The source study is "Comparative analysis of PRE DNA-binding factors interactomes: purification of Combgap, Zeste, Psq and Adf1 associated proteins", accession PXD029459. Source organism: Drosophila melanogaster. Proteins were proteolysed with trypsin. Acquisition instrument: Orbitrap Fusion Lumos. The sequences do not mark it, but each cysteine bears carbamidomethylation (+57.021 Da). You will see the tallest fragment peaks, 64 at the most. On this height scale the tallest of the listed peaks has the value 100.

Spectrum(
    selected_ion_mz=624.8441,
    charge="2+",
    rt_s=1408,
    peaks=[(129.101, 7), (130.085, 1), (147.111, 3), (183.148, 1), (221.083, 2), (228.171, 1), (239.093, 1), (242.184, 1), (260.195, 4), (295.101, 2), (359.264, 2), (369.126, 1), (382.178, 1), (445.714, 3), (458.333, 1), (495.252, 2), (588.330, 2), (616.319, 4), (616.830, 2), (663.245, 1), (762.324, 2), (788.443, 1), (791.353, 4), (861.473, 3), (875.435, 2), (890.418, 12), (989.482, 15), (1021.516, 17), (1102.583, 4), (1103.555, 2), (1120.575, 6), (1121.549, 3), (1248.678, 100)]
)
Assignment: KVCGCSVVVIK
Assignment confidence: 99%
Modifications: only the fixed ones | Molecular formula: C53H97N15O15S2 | Calculated monoisotopic mass: 1247.6730 Da | Precursor error: +0.5 ppm | Share of listed intensity explained: 90% | Backbone bonds with an ion: 7 of 10 | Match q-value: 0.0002 | Protein match: Small ribosomal subunit protein eS12 (RpS12, P80455) | Location: 109-119 | Species: Drosophila melanogaster | Measured neutral mass: 1247.674 Da
Peak identities: 147.111 = y1, 260.195 = y2, 359.264 = y3, 458.333 = y4, 861.473 = y8, 1021.516 = y9, 1120.575 = y10, 228.171 = b2, 791.353 = b7, 890.418 = b8, 445.714 = b8^2, 989.482 = b9, 495.252 = b9^2, 1102.583 = b10, 129.101 = y1-H2O, 130.085 = y1-NH3, 242.184 = y2-H2O, 1103.555 = y10-NH3, 616.319 = parent-NH3^2, 1248.678 = parent